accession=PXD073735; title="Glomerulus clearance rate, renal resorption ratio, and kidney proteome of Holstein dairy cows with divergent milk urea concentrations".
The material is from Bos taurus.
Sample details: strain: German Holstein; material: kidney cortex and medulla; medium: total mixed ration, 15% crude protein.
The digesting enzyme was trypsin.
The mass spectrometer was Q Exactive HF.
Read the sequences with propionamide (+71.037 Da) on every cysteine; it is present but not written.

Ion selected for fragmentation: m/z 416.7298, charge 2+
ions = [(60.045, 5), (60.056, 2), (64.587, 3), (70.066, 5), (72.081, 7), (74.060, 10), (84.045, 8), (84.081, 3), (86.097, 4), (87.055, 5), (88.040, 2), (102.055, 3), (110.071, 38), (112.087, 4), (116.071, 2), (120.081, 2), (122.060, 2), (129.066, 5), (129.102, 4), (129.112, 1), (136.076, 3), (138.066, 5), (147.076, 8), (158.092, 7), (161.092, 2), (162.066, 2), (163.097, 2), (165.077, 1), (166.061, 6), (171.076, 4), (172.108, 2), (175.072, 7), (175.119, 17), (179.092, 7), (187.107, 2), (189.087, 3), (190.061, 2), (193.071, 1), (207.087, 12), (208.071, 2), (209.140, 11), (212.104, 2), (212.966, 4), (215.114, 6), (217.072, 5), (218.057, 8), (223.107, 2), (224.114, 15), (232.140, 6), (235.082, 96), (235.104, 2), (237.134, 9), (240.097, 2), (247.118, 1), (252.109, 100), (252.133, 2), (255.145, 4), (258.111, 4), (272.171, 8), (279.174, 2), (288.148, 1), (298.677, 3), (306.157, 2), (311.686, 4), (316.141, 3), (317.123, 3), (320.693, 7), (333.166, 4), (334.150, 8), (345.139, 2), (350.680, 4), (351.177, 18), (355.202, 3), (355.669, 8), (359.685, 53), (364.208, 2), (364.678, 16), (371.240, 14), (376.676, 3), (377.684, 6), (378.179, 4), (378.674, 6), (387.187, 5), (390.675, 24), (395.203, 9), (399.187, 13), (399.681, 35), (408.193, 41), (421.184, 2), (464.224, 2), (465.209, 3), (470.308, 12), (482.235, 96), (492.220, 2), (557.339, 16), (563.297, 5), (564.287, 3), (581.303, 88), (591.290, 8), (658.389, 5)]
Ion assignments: 175.119: y1, 272.171: y2, 371.240: y3, 470.308: y4, 557.339: y5, 279.174: y5²⁺, 658.389: y6, 175.072: b2, 158.092: y1-NH3, 255.145: y2-NH3, 320.693: y6-H2O²⁺, 364.208: y7-H2O²⁺, 258.111: b3-H2O, 345.139: b4-H2O, 60.045: a1, 147.076: a2, 70.066: Imm-P, 72.081: Imm-V, 74.060: Imm-T, 112.087: Imm-R-NH3, 129.112: Imm-R
Best match: SSTSVVPR
Conf.: good
Elemental formula: C34H61N11O13 | Calculated monoisotopic mass: 831.4450 Da | Error: +0.0 ppm | Bond coverage: 6 of 7 | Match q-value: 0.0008 | Protein's organism: Bos taurus | Precursor neutral mass: 831.445 Da